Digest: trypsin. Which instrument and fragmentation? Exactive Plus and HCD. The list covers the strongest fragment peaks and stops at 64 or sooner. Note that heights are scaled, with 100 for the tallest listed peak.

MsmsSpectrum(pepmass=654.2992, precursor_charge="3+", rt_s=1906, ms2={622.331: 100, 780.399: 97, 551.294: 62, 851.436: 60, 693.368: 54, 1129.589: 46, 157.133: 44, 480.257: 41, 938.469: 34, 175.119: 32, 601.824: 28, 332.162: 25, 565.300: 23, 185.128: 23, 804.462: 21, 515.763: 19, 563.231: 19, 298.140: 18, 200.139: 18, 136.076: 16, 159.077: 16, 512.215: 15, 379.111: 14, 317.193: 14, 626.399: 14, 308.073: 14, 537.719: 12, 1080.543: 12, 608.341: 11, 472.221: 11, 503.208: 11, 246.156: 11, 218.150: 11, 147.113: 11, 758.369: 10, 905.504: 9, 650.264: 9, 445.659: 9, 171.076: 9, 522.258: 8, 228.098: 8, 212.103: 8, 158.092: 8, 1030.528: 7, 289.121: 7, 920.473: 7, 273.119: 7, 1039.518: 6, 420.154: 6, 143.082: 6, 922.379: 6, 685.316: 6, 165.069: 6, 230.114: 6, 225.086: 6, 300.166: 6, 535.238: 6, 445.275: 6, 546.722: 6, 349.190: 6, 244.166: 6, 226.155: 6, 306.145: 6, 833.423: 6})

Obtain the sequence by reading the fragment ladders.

Precursor m/z 654.2992, charge 3+, neutral mass 1959.876 Da.

From a start of water plus a proton (19.018), the y ions read from the C-terminal end:
y1 175.119: +156.101 = R
y2 246.156: +71.037 = A
y3 317.193: +71.037 = A
y4 480.257: +163.064 = Y
y5 551.294: +71.037 = A
y6 622.331: +71.037 = A
y7 693.368: +71.037 = A
y8 780.399: +87.031 = S
y9 851.436: +71.037 = A
y10 938.469: +87.033 = S
y11 1039.518: +101.049 = T
From the final y ion to the whole peptide (MH+): 921.37 = residues not identified by this step

Starting from a proton (1.007), the b series reads from the N-terminus:
b2 185.128: +184.121 = perhaps A + L/I (order unknown)
b3 332.162: +147.034 = M(+15.99)
b5 563.231: +231.069 = perhaps A + C(+57.02) (order unknown)
b6 650.264: +87.033 = S
b 922.379: +272.115 = residues not identified by this step

These singly charged ions give only part of the sequence: [184.121 Da]M[Oxidation][231.069 Da]S[272.115 Da]TSASAAAYAAR.

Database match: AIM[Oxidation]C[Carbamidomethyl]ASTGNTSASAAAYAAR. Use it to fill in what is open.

AI weighs 184.121, for the gap of 184.121.
C[Carbamidomethyl]A weighs 231.068, for the gap of 231.069.
TGN weighs 272.112, for the gap of 272.115.
Its calculated mass is 1959.878 Da, and the precursor gives 1959.876.

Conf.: very high
Ion assignments: 175.119 is y(1), 246.156 is y(2), 317.193 is y(3), 480.257 is y(4), 551.294 is y(5), 622.331 is y(6), 693.368 is y(7), 780.399 is y(8), 851.436 is y(9), 938.469 is y(10), 1039.518 is y(11), 185.128 is b(2), 332.162 is b(3), 563.231 is b(5), 650.264 is b(6), 922.379 is b(9), 158.092 is y(1)-NH3, 300.166 is y(3)-NH3, 833.423 is y(9)-H2O, 157.133 is a(2), 535.238 is a(5), 143.082 is int(AA), 159.077 is int(AS), 212.103 is int(ASA-H2O), 230.114 is int(ASA), 273.119 is int(TGN), 306.145 is int(AAY), 308.073 is int(M[Oxidation]C[Carbamidomethyl]), 379.111 is int(M[Oxidation]C[Carbamidomethyl]A), 420.154 is int(C[Carbamidomethyl]AST), 136.076 is imm(Y)